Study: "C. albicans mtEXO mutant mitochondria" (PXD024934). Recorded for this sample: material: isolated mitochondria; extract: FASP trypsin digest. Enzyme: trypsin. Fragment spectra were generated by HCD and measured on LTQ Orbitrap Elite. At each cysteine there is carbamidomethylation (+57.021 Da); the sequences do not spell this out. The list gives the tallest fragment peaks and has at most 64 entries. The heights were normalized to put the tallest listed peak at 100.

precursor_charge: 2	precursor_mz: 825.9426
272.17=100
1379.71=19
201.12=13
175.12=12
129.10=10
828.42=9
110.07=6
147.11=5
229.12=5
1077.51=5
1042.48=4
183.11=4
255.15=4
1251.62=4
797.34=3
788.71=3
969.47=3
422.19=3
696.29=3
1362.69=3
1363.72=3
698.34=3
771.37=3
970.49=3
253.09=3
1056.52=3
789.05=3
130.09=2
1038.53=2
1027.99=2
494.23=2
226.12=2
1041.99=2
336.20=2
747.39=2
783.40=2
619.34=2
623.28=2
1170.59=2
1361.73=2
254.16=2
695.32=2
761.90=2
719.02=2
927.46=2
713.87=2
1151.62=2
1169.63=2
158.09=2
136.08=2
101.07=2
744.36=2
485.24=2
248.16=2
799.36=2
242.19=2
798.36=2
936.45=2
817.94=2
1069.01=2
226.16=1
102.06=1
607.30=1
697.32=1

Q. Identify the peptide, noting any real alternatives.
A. KPQQHQQYIIDPR
Estimated probability: 99%
Close rivals: none

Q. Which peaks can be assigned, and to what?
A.
101.07 → immonium Q
110.07 → immonium H
136.08 → immonium Y
158.09 → y1-NH3
175.12 → y1
201.12 → int ID-CO
226.12 → int PQ
226.16 → b2
229.12 → int ID
254.16 → y2-H2O
255.15 → y2-NH3
272.17 → y2
336.20 → b3-H2O
619.34 → b5
747.39 → b6
761.90 → y12^2
1038.53 → b8
1169.63 → y9
1362.69 → b11-NH3
1379.71 → b11